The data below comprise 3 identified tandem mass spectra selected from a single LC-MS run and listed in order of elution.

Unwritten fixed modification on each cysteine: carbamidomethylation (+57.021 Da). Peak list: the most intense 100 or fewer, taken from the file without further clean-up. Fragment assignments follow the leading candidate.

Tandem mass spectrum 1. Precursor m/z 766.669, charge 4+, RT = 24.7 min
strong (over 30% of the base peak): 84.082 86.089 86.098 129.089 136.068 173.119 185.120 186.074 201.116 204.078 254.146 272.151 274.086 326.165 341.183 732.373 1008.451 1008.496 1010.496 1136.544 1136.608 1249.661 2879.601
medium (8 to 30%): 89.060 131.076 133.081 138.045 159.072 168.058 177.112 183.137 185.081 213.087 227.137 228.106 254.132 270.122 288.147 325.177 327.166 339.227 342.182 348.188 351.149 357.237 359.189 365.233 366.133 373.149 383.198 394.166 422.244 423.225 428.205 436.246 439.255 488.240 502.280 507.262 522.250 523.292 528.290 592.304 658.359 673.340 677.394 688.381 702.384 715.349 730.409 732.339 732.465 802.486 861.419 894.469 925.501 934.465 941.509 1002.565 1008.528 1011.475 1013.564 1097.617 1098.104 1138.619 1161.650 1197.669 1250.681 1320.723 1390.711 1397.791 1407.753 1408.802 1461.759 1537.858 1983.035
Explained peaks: 522.250 [y4], 732.373 [y6], 861.419 [y7], 1008.496 [y8], 1136.608 [y9], 1249.661 [y10], 1320.723 [y11], 1407.753 [y12], 1983.035 [y17], 2879.601 [y26], 715.349 [y6-NH3], 1390.711 [y12-NH3], 925.501 [y16-H2O++], 254.146 [b3-H2O], 84.082 [immonium K-NH3], 86.098 [immonium L/I]
Call: LASLSASIKPLDLYALSAIKFEPISMER 90%

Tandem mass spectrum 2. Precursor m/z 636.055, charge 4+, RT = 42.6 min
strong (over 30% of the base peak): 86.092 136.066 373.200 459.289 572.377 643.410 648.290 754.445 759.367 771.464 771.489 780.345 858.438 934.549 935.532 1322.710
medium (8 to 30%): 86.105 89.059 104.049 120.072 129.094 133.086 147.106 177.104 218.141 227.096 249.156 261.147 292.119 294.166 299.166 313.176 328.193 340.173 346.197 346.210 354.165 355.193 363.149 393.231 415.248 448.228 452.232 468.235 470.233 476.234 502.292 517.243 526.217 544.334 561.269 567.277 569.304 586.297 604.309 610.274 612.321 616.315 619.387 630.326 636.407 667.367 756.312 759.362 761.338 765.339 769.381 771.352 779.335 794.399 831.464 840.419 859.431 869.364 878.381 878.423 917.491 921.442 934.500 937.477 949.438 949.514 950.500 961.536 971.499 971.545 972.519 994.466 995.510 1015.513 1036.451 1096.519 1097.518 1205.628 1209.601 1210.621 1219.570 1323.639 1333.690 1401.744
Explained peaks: 561.269 [y5], 648.290 [y6], 779.335 [y7], 1219.570 [y11], 616.315 [b5], 878.423 [b7], 949.438 [b8], 1096.519 [b9], 1209.601 [b10], 355.193 [y3-H2O], 761.338 [y7-H2O], 1401.744 [b12-H2O]
Call: KVLCDFDAFLLPETLMSGMPEK 90%
Likely co-fragmented peptide: MSGIQLEVLYQALLQAK/3 at m/z 635.68, with 346.210 [y3], 459.289 [y4], 517.243 [b5], 572.377 [y5], 630.326 [b6], 643.410 [y6], 759.367 [b7], 858.438 [b8], 1333.690 [b12]

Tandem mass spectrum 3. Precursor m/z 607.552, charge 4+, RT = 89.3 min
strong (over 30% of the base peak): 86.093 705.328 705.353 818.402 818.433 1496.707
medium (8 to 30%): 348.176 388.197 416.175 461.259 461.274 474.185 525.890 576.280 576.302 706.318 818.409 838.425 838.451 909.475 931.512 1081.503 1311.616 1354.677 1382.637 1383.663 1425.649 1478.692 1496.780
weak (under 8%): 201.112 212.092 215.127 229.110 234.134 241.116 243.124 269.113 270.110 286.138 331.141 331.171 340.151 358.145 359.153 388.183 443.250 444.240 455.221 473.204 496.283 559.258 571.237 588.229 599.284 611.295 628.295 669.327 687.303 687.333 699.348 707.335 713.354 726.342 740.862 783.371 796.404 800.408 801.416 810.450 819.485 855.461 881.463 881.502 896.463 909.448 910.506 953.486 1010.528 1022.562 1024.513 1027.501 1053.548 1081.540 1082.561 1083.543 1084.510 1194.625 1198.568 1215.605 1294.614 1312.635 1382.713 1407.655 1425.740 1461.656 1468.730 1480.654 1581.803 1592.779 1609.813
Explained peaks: 461.274 [y4], 576.302 [y5], 705.353 [y6], 818.433 [y7], 931.512 [y8], 1083.543 [b11], 1198.568 [b12], 1311.616 [b13], 1425.649 [b14], 713.354 [b14++], 1496.707 [b15], 1609.813 [b16], 444.240 [y4-NH3], 687.333 [y6-H2O], 800.408 [y7-H2O], 801.416 [y7-NH3], 1294.614 [b13-NH3], 1407.655 [b14-H2O], 1478.692 [b15-H2O], 1592.779 [b16-NH3], 796.404 [b16-H2O++], 1468.730 [a15], 1581.803 [a16], 270.110 [int GDP]
Call: GGPGFGDPIERDLNAILEDLNSK 90%

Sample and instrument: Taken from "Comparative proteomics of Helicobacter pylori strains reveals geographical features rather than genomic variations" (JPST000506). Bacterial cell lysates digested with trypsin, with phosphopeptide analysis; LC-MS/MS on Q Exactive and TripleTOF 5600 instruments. The sample: organism: Helicobacter pylori. The digestion used trypsin.